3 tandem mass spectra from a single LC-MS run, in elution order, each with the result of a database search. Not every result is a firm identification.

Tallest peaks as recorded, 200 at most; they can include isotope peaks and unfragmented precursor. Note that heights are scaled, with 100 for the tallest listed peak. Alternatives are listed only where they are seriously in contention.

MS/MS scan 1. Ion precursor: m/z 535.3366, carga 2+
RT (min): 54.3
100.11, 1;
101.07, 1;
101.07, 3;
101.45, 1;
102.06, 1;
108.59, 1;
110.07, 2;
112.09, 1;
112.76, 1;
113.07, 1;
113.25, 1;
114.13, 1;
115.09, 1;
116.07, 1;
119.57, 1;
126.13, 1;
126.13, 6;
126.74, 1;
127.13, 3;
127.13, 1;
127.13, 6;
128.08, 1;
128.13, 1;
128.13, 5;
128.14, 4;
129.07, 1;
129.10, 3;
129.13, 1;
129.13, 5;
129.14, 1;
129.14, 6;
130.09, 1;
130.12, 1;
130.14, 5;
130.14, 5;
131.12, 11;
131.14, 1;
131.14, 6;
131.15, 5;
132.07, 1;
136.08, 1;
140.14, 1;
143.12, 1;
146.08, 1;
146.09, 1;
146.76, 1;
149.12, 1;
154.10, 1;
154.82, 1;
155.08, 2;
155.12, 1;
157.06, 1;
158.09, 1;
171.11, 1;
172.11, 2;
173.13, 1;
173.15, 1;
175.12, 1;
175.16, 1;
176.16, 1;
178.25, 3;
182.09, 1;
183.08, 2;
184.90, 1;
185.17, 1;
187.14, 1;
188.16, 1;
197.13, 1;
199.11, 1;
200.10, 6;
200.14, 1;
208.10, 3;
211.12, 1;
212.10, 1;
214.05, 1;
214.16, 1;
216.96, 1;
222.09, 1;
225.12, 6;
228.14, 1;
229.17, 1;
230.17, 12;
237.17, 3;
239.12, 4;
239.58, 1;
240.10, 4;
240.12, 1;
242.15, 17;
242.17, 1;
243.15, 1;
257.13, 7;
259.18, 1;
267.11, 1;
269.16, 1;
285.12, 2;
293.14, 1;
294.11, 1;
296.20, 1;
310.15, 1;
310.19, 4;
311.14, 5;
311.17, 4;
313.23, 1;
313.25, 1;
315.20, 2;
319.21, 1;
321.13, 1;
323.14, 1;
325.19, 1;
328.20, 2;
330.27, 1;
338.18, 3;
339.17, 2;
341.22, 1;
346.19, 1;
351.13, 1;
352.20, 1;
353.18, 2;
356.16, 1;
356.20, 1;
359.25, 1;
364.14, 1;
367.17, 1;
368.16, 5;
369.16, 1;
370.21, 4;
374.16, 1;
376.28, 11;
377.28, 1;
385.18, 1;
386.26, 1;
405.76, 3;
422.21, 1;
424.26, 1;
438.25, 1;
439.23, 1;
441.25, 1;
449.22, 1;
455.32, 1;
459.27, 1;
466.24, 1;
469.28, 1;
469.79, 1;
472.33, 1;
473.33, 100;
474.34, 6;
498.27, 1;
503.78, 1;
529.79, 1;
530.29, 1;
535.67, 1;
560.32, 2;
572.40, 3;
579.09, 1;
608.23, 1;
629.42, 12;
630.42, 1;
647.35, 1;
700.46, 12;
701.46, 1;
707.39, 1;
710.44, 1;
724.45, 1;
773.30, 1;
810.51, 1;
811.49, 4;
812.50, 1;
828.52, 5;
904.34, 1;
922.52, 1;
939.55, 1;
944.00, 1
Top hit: LQQAGVPK[+229.1629]
ID confidence: 99%
Explained intensity: 69%
Ions assigned:
101.07 immonium Q
126.13 reporter ion
126.13 reporter ion
127.13 reporter ion
127.13 reporter ion
127.13 reporter ion
128.13 reporter ion
128.13 reporter ion
128.14 reporter ion
129.07 int AG
129.13 reporter ion
129.13 reporter ion
129.14 reporter ion
129.14 reporter ion
130.14 reporter ion
130.14 reporter ion
131.14 reporter ion
131.14 reporter ion
131.15 reporter ion
172.11 int QA-CO
197.13 int VP
200.10 int QA
214.16 a2
225.12 b2-NH3
228.14 int AGV
230.17 cleaved tag
242.15 b2
243.15 b2 iso1
257.13 int QQ
325.19 int AGVP
352.20 b3-H2O
353.18 b3-NH3
356.20 int QAGV
359.25 y1-NH3
370.21 b3
376.28 y1
377.28 y1 iso1
385.18 int QQAG
441.25 b4
455.32 y2-H2O
473.33 y2
474.34 y2 iso1
498.27 b5
572.40 y3
629.42 y4
630.42 y4 iso1
700.46 y5
701.46 y5 iso1
811.49 y6-NH3
812.50 y6-NH3 iso1
828.52 y6
939.55 y7-NH3

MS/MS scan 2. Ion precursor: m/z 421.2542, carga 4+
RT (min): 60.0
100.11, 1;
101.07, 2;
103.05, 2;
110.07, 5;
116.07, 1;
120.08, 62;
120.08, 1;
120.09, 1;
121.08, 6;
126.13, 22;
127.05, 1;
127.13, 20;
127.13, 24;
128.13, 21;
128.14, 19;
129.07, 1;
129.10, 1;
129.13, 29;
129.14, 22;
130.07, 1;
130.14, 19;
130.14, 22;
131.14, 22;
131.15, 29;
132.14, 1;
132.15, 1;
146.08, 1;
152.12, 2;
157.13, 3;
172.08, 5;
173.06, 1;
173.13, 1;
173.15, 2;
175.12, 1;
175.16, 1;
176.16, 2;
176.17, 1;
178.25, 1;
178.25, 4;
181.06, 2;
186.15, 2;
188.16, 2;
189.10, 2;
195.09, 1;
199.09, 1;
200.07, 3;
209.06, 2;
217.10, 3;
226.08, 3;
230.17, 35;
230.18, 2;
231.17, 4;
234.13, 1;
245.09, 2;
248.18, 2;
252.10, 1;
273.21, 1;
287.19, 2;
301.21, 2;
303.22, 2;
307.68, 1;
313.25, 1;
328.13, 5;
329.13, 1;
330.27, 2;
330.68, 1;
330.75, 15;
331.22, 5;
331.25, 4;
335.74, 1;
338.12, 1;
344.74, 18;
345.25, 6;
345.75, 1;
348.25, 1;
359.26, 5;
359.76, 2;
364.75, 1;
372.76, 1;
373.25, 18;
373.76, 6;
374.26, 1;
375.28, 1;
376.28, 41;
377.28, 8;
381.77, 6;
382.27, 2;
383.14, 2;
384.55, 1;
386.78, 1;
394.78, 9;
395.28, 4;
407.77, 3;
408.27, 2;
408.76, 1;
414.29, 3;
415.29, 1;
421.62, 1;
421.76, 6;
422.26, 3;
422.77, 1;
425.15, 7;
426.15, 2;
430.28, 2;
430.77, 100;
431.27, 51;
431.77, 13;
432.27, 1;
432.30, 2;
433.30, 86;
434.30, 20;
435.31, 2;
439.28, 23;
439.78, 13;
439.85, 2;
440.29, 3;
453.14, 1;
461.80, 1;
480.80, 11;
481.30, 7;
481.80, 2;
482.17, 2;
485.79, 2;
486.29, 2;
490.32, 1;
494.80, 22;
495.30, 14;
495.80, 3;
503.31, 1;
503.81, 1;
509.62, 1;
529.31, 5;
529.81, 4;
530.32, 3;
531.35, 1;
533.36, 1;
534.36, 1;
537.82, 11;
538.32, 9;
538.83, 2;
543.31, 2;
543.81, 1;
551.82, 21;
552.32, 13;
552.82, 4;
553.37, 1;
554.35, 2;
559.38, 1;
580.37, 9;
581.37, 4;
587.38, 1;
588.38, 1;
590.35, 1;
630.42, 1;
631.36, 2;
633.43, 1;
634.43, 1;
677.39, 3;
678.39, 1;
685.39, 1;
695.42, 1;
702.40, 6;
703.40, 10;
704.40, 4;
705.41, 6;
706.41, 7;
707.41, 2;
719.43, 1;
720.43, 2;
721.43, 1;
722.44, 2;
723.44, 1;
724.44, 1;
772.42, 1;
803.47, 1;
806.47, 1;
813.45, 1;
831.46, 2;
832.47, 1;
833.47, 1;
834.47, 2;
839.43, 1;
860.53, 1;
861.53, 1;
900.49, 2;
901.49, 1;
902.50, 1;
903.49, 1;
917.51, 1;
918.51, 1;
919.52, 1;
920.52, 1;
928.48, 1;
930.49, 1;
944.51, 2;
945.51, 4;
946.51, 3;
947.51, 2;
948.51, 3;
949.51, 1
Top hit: [+229.1629]-TK[+229.1629]GDQNFGK[+229.1629]
ID confidence: 99%
Explained intensity: 70%
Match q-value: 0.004
Ions assigned:
101.07 immonium Q
120.08 immonium F
121.08 immonium F iso1
126.13 reporter ion
127.13 reporter ion
127.13 reporter ion
128.13 reporter ion
128.14 reporter ion
129.13 reporter ion
129.14 reporter ion
130.14 reporter ion
130.14 reporter ion
131.14 reporter ion
131.15 reporter ion
132.14 reporter ion iso1
132.15 reporter ion iso1
173.06 int GD
230.17 cleaved tag
231.17 cleaved tag iso1
303.22 a1
331.22 b1
335.74 b2-H2O(2+)
344.74 b2(2+)
345.25 b2(2+) iso1
345.75 b2(2+) iso2
373.25 b3(2+)
373.76 b3(2+) iso1
374.26 b3(2+) iso2
376.28 y1
377.28 y1 iso1
415.29 y2-H2O
430.77 b4(2+)
431.27 b4(2+) iso1
431.77 b4(2+) iso2
432.27 b4(2+) iso3
433.30 y2
434.30 y2 iso1
435.31 y2 iso2
485.79 b5-H2O(2+)
486.29 b5-H2O(2+) iso1
494.80 b5(2+)
495.30 b5(2+) iso1
495.80 b5(2+) iso2
530.32 int K[+229.1629]GD
543.31 b6-NH3(2+)
543.81 b6-NH3(2+) iso1
551.82 b6(2+)
552.32 b6(2+) iso1
552.82 b6(2+) iso2
580.37 y3
581.37 y3 iso1
677.39 y4-NH3
678.39 y4-NH3 iso1
860.53 b4
861.53 b4 iso1

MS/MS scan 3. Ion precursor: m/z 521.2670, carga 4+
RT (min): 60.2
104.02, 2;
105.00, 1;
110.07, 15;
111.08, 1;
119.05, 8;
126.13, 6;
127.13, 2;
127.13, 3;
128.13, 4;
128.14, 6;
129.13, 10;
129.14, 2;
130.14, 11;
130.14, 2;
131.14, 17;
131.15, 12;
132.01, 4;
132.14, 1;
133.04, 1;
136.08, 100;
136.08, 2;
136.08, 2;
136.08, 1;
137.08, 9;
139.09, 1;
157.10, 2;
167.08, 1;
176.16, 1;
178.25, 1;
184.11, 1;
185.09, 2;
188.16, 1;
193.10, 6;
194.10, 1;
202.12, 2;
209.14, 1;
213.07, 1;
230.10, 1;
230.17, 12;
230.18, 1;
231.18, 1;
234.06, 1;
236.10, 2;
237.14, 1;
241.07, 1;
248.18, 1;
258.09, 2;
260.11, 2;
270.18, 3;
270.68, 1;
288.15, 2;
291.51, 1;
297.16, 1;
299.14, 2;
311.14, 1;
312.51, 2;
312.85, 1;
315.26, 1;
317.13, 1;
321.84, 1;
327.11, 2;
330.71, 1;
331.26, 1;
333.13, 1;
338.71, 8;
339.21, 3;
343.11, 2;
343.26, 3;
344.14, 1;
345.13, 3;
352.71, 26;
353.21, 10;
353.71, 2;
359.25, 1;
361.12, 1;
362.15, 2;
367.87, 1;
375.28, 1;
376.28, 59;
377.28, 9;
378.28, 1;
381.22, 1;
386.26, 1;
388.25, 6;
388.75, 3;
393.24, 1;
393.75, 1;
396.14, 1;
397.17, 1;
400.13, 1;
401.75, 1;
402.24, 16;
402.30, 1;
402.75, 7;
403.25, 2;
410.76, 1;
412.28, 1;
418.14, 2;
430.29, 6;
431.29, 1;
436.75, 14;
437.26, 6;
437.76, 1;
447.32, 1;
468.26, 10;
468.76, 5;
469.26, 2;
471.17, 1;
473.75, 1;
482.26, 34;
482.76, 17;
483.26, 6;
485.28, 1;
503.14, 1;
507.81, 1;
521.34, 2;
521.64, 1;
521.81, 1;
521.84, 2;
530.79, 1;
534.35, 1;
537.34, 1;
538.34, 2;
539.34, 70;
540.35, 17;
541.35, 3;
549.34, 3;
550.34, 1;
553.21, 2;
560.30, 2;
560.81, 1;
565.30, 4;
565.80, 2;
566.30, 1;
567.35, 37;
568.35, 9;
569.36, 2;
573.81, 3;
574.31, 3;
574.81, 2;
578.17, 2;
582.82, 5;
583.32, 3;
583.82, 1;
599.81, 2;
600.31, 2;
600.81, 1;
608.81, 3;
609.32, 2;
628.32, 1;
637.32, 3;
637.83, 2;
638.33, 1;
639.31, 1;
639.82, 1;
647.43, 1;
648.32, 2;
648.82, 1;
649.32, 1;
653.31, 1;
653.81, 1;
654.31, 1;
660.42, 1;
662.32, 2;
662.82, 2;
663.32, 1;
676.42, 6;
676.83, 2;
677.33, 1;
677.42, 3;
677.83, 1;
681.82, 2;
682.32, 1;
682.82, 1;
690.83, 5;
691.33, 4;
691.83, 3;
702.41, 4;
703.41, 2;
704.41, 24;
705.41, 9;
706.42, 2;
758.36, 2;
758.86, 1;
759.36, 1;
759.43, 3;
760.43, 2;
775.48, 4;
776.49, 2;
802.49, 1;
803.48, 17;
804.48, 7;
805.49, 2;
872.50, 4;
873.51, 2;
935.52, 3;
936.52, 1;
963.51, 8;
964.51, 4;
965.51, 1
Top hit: [+229.1629]-LSHHVC[+57.0215]P[+15.9949]SC[+57.0215]GYYK[+229.1629]
ID confidence: 65%
Ions assigned:
110.07 immonium H
111.08 immonium H iso1
126.13 reporter ion
127.13 reporter ion
127.13 reporter ion
128.13 reporter ion
128.14 reporter ion
129.13 reporter ion
129.14 reporter ion
130.14 reporter ion
130.14 reporter ion
131.14 reporter ion
131.15 reporter ion
132.14 reporter ion iso1
133.04 immonium C(cam)
136.08 immonium Y
209.14 int HV-CO
230.17 cleaved tag
231.18 cleaved tag iso1
237.14 int HV
260.11 int VC[+57.0215]
270.18 y2(2+)
270.68 y2(2+) iso1
315.26 a1
321.84 b6(3+)
343.11 int C[+57.0215]P[+15.9949]S-H2O
343.26 b1
352.71 b4(2+)
353.21 b4(2+) iso1
353.71 b4(2+) iso2
359.25 y1-NH3
361.12 int C[+57.0215]P[+15.9949]S
376.28 y1
377.28 y1 iso1
378.28 y1 iso2
393.24 b5-H2O(2+)
397.17 int HVC[+57.0215]
402.24 b5(2+)
402.30 a2
402.75 b5(2+) iso1
403.25 b5(2+) iso2
412.28 b2-H2O
418.14 int P[+15.9949]SC[+57.0215]G
430.29 b2
431.29 b2 iso1
482.26 b6(2+)
482.76 b6(2+) iso1
483.26 b6(2+) iso2
539.34 y2
540.35 y2 iso1
541.35 y2 iso2
549.34 b3-H2O
550.34 b3-H2O iso1
567.35 b3
568.35 b3 iso1
569.36 b3 iso2
653.31 b9-H2O(2+)
653.81 b9-H2O(2+) iso1
654.31 b9-H2O(2+) iso2
662.32 b9(2+)
662.82 b9(2+) iso1
663.32 b9(2+) iso2
676.42 a4
677.42 a4 iso1
681.82 b10-H2O(2+)
682.32 b10-H2O(2+) iso1
682.82 b10-H2O(2+) iso2
690.83 b10(2+)
691.33 b10(2+) iso1
691.83 b10(2+) iso2
702.41 y3
703.41 y3 iso1
704.41 b4
705.41 b4 iso1
706.42 b4 iso2
758.36 y10(2+)
758.86 y10(2+) iso1
759.36 y10(2+) iso2
759.43 y4
760.43 y4 iso1
775.48 a5
776.49 a5 iso1
803.48 b5
804.48 b5 iso1
805.49 b5 iso2
935.52 a6
936.52 a6 iso1
963.51 b6
964.51 b6 iso1
965.51 b6 iso2

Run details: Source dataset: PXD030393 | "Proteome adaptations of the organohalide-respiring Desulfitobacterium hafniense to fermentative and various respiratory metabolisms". The sample analysed here came from Desulfitobacterium hafniense DCB-2. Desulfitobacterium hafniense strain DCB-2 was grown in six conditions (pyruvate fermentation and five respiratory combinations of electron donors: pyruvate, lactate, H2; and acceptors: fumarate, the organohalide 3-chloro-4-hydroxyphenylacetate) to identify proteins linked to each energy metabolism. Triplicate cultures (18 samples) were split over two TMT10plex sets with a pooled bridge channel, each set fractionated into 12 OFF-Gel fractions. Experimental condition: strain: DCB-2; material: cells; extract: OFF-Gel peptide fraction; fraction: 11. The proteins had been digested by trypsin. Note that the data were acquired on Orbitrap Fusion Lumos with HCD fragmentation.